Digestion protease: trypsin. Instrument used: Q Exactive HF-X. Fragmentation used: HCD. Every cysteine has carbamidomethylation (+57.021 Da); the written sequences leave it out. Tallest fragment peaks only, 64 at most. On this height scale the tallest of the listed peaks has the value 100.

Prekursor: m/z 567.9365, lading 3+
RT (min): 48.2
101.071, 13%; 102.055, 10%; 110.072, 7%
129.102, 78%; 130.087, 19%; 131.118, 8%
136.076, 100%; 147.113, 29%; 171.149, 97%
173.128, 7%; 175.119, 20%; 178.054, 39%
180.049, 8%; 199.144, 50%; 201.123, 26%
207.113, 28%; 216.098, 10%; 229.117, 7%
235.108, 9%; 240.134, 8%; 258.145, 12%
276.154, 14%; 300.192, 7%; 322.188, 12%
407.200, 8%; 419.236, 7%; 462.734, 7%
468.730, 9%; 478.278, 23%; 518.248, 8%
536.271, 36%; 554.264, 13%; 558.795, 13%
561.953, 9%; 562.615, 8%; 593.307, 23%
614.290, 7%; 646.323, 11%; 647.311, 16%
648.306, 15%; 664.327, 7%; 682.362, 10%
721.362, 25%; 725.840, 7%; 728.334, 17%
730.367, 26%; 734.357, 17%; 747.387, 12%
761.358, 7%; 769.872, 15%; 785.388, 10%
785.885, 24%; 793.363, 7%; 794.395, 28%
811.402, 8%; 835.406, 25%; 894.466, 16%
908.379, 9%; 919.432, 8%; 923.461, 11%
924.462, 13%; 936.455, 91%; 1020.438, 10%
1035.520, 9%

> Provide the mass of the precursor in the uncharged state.
1700.788 Da, which is the difference m/z − 1.00728 multiplied by 3.

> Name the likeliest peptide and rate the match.
VDRNENYEKFMEK (prob. 99%)

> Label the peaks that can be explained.
- 136.076: imm(Y)
- 129.102: y1-H2O
- 147.113: y1
- 130.087: y1-NH3
- 728.334: b6
- 648.306: b10++
- 276.154: y2
- 554.264: y4
- 258.145: y2-H2O
- 102.055: imm(E)
- 1020.438: b8
- 682.362: y5
- 407.200: y3
- 811.402: y6
- 614.290: b5
Probably mixed in: VVTNQDGVFR [z=2] - y1 175.119, b2 199.144, b3 300.192, y2 322.188, y4 478.278, y5 593.307, y6 721.362, y7 835.406, y8 936.455, y9 1035.520